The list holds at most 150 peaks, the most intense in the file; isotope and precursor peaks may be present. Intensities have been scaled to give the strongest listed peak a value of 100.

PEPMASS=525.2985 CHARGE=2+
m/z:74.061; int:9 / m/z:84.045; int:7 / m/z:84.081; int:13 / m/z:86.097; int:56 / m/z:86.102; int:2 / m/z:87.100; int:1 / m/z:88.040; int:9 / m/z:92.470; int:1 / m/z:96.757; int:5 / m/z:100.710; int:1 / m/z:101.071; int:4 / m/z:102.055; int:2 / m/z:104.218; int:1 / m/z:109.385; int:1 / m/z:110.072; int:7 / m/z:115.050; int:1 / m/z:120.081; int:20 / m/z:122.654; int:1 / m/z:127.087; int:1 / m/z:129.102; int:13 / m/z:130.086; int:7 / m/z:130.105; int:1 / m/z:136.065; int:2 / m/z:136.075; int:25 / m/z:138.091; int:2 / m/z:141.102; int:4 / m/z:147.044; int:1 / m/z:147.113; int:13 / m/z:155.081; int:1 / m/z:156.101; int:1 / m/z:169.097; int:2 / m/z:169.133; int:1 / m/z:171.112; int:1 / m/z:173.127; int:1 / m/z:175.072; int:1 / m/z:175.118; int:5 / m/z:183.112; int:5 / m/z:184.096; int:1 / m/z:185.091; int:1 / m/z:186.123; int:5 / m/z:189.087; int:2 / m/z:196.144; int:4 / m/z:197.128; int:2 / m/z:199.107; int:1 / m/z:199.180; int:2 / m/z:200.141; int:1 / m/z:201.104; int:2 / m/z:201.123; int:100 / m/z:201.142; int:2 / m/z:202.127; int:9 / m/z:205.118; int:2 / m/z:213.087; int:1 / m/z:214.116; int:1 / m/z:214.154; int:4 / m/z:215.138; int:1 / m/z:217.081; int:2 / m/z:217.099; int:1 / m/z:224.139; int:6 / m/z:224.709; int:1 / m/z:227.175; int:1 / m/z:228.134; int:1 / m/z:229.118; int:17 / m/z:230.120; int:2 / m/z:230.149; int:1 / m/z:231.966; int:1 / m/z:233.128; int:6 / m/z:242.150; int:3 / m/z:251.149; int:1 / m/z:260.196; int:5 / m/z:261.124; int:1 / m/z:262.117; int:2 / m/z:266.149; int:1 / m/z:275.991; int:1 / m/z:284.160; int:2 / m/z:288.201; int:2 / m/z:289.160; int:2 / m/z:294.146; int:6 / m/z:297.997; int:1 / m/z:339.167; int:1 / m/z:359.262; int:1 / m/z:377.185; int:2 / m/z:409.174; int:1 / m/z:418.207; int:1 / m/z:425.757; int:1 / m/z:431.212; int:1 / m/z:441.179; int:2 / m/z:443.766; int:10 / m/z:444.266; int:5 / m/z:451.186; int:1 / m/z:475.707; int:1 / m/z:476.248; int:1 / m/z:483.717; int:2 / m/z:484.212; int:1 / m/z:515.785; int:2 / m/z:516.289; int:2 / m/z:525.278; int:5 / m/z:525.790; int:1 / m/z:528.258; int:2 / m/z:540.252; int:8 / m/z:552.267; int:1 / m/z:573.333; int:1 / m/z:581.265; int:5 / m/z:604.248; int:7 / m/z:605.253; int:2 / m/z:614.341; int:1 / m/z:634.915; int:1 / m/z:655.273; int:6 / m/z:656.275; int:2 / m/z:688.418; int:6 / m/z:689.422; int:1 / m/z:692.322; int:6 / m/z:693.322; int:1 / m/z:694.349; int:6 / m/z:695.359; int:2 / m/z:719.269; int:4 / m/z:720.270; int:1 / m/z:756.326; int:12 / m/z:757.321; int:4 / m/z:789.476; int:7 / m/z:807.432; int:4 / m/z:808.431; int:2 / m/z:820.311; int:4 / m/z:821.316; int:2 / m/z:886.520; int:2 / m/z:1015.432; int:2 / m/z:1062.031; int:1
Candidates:
* YPTTEVVLK	98%
Formula: C49H80N10O15
Calculated monoisotopic mass: 1048.5805 Da
Error: +1.9 ppm
Matched intensity: 34%
Backbone bonds with an ion: 6 of 8
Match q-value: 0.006
Protein: Uncharacterized protein (TRIADDRAFT_54240, B3RRH6)
Stretches of unproven order: T4-V6
Peak identities: [(86.097, "immonium L/I"), (136.075, "immonium Y"), (147.113, "y1"), (129.102, "y1-H2O"), (84.081, "immonium K-NH3"), (443.766, "y8(2+)"), (74.061, "immonium T"), (789.476, "y7"), (130.086, "y1-NH3"), (84.045, "immonium E-H2O"), (688.418, "y6"), (233.128, "a2"), (260.196, "y2"), (444.266, "y8(2+) M+1"), (102.055, "immonium E"), (886.520, "y8"), (516.289, "precursor-H2O(2+)"), (359.262, "y3"), (87.100, "immonium L/I M+1"), (431.212, "internal TTEV"), (261.124, "b2"), (130.105, "y1-H2O M+1"), (689.422, "y6 M+1")]

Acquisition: The sample was obtained from Trichoplax sp. H2. Sample details: material: whole animals. The peptides result from digestion with trypsin. Instrument: Q Exactive (fragmentation by HCD).